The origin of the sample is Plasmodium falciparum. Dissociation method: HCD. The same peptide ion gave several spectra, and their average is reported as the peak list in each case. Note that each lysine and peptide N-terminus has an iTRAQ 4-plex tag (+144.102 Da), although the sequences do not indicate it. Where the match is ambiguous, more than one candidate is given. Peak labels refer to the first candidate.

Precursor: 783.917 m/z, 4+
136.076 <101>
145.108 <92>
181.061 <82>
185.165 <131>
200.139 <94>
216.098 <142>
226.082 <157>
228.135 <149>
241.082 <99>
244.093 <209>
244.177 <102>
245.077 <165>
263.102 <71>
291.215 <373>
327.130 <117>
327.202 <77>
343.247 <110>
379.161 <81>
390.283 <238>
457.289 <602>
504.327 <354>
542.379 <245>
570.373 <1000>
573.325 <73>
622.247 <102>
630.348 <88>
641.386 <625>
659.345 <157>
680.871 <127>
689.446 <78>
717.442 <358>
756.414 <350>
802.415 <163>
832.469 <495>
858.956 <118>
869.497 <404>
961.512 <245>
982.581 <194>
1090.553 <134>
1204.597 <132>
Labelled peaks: 291.215 (y1 +K), 390.283 (y2 +V), 504.327 (y3 +N), 641.386 (y4 +H), 756.414 (y5 +D), 869.497 (y6 +I), 982.581 (y7 +I), 573.325 (y8++ +Y), 630.348 (y9++ +N), 680.871 (y10++ +T), 802.415 (y12++ +NE), 858.956 (y13++ +I), 244.177 (b1 +V), 343.247 (b2 +V), 457.289 (b3 +N), 570.373 (b4 +L), 717.442 (b5 +F), 832.469 (b6 +D), 961.512 (b7 +E), 1090.553 (b8 +E), 1204.597 (b9 +N), 542.379 (a4), 689.446 (a5), 200.139 (internal-NL-CO), 216.098 (internal-TN), 226.082 (internal-EN-H2O), 228.135 (internal-NL), 244.093 (internal-EN), 245.077 (internal-DE), 263.102 (internal-FD), 327.202 (internal-VNL), 379.161 (internal-TNY), 136.076 (imm(Y)), 145.108 (intact tag)
Leading candidate: VVNLFDEENIVINETNYIIDHNVK
Probability correct: 0.99
Calculated mass: 3131.6383 Da | Share of listed intensity explained: 92% | Cleavages seen: 21 of 23 | Order not fixed by the main ion series: I10-V11, N13-E14